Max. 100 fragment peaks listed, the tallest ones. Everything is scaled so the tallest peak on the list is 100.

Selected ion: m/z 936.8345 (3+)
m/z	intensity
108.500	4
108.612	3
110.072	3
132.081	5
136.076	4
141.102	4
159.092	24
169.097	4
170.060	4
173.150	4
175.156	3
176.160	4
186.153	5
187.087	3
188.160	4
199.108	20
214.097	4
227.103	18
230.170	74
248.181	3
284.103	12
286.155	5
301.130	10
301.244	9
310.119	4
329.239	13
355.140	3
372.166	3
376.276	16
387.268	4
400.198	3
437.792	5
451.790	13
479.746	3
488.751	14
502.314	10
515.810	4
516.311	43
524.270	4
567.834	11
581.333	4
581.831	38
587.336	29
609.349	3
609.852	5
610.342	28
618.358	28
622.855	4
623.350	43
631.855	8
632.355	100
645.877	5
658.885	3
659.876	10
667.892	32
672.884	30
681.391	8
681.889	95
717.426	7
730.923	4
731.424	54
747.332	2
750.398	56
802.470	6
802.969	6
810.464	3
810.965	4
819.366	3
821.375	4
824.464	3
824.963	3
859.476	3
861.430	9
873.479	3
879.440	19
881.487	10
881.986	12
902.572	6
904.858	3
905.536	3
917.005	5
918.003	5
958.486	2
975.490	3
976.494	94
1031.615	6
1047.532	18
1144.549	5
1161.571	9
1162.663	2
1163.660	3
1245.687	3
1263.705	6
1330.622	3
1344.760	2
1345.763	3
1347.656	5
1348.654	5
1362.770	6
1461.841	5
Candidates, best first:
1) [+229.1629]-VSK[+229.1629]EEMTVVWNAPEYD[-18.0106]GGK[+229.1629]	high, 85%
Mods: a TMT 6/10/11-plex tag on the N-terminus, a TMT 6/10/11-plex tag on K3, dehydration on D16 and a TMT 6/10/11-plex tag on K19
Chemical formula: C118[13C]12H201N26[15N]3O37S
Precursor mass error: +1.6 ppm
Bond coverage: 15 of 18
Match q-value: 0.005
Organism: Mus musculus
Neutral mass: 2807.482 Da
Residues the ladder does not order: S2-K3, D16-G18
Peak labels: 136.076 Imm-Y; 141.102 int. AP-28; 159.092 Imm-W; 169.097 int. AP; 199.108 int. PE-28; 227.103 int. PE; 230.170 cleaved tag; 286.155 int. VW; 301.130 int. WN; 301.244 a1; 329.239 b1; 372.166 int. WNA; 376.276 y1; 387.268 b3^2; 400.198 int. VWN; 451.790 b4^2; 479.746 y7-18^2; 488.751 y7^2; 516.311 b5^2; 524.270 y8^2; 581.831 b6^2; 587.336 y4; 623.350 b7-18^2; 632.355 b7^2; 672.884 b8-18^2; 681.889 b8^2; 731.424 b9^2; 750.398 y5; 824.464 b10^2; 824.963 b10^2 iso1; 861.430 y6-18; 879.440 y6; 881.487 b11^2; 881.986 b11^2 iso1; 902.572 b4; 917.005 b12^2; 958.486 y7-18; 976.494 y7; 1031.615 b5; 1047.532 y8; 1144.549 y9-17; 1161.571 y9; 1162.663 b6; 1163.660 b6 iso1; 1245.687 b7-18; 1263.705 b7; 1330.622 y10-17; 1344.760 b8-18; 1345.763 b8-18 iso1; 1347.656 y10; 1348.654 y10 iso1; 1362.770 b8; 1461.841 b9

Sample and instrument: The sample was taken from Mus musculus. Conditions of this sample: strain: C57BL/6 background; material: tibialis anterior muscle; health: mixed: healthy and Duchenne muscular dystrophy models; time: 16 weeks of age; multiplexed genotypes: wild type, mdx, mdx52 (3 mice each); fraction: IEF fraction 44. Proteolytic enzyme: trypsin. How were the spectra acquired? On Q Exactive, using HCD.